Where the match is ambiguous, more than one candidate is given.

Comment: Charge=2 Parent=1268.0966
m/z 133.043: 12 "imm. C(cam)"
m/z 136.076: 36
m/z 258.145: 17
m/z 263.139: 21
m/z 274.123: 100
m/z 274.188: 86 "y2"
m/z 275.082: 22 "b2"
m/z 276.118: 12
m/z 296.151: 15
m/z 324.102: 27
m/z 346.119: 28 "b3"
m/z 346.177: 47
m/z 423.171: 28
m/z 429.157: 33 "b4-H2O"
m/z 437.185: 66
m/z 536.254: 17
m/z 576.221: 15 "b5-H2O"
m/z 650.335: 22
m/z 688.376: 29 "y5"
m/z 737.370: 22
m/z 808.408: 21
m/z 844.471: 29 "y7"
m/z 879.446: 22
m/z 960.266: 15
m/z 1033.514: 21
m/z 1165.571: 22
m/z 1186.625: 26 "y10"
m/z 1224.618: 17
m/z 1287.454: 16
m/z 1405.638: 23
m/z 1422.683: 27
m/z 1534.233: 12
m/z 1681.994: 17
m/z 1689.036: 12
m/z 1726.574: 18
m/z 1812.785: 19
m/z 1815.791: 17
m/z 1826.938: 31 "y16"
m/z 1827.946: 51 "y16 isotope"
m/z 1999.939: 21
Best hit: NC[Carbamidomethyl]ATFN[Deamidated]PTDDLVLNDGVLWDVR [85%]
Mods: carbamidomethylation on C2 and deamidation on N6; Elemental formula: C110H167N29O38S; Calculated monoisotopic mass: 2534.1748 Da; Bonds covered: 7 of 21; Source protein: DDB1- and CUL4-associated factor 1 (DCAF1, Q9Y4B6); Species: Homo sapiens

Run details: The analysed material came from Homo sapiens. Sample details: clinical group: histologically normal; time: adult; material: CD4+ T cells; extract: basic reversed-phase peptide fractionation; method: basic reversed-phase fractionation, LTQ Orbitrap Elite; fraction: 12. Proteolytic enzyme: trypsin. For these spectra the fragmentation method was HCD.